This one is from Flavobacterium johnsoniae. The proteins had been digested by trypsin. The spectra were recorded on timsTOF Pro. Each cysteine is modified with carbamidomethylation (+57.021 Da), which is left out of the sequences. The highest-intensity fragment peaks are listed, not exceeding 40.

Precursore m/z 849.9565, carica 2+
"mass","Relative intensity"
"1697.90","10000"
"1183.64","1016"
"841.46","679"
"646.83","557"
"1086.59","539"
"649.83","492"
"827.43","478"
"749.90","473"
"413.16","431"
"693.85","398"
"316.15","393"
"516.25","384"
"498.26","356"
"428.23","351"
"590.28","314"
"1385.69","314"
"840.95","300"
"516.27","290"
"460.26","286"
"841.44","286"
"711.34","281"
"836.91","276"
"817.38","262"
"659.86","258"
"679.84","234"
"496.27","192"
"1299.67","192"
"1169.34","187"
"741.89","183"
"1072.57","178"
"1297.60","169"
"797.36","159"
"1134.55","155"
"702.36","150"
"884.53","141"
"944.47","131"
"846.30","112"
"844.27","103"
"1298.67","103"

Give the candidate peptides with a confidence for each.
* LSISDPSDKTFTFLK | 99%

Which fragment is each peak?
1183.64: y10; 646.83: b12^2+; 1086.59: y9; 649.83: y11^2+; 749.90: y13^2+; 316.15: internal-ISD; 498.26: b5-18; 1385.69: y12; 840.95: precursor-18^2+; 516.27: b5; 841.44: precursor-17^2+; 711.34: b13-18^2+; 797.36: b8-18; 884.53: y7; 1298.67: y11

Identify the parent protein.
Lipoprotein (SAMN05444388_105123, A0A1M5NTY1), residues 83 to 97.

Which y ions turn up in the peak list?
y7, y9, y10, y11, y12 and y13.